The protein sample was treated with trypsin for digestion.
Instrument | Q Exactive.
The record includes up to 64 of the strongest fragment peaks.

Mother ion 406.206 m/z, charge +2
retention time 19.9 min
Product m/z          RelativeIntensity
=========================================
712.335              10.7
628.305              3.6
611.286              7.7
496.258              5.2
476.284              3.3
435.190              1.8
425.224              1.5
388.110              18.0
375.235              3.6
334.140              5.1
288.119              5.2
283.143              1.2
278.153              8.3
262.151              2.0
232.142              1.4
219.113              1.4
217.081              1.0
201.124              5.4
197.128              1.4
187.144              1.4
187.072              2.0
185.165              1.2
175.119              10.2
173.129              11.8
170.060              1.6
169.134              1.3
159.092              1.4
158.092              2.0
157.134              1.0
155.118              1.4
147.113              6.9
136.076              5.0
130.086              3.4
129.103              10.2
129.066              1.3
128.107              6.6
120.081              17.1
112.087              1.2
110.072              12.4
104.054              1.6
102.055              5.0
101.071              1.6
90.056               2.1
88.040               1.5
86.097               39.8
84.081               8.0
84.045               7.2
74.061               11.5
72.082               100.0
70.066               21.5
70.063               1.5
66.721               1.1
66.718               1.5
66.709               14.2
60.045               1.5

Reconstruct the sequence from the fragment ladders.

From precursor m/z 406.206 and charge 2+, the neutral mass comes to 810.397 Da.

y series from the C-terminal end, starting value H2O + H+ (19.018):
y1 147.113: +128.095 = K
y2 278.153: +131.040 = M
y3 425.224: +147.071 = F
y4 496.258: +71.034 = A
y5 611.286: +115.028 = D
y6 712.335: +101.049 = T
Delta mass, final y ion to intact peptide (MH+): 99.07 = V

The peptide that matches is VTDAFMK, with a calculated mass of 810.395 Da.

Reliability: 99%
Interpreted peaks:
- 72.082: imm V
- 74.061: imm T
- 84.081: imm K-17
- 88.040: imm D
- 104.054: imm M
- 120.081: imm F
- 129.103: y(1)-18
- 130.086: y(1)-17
- 147.113: y(1)
- 173.129: a(2)
- 187.072: int. DA
- 201.124: b(2)
- 217.081: int. TD
- 219.113: int. AF
- 278.153: y(2)
- 288.119: int. TDA
- 334.140: int. DAF
- 425.224: y(3)
- 435.190: int. TDAF
- 496.258: y(4)
- 611.286: y(5)
- 712.335: y(6)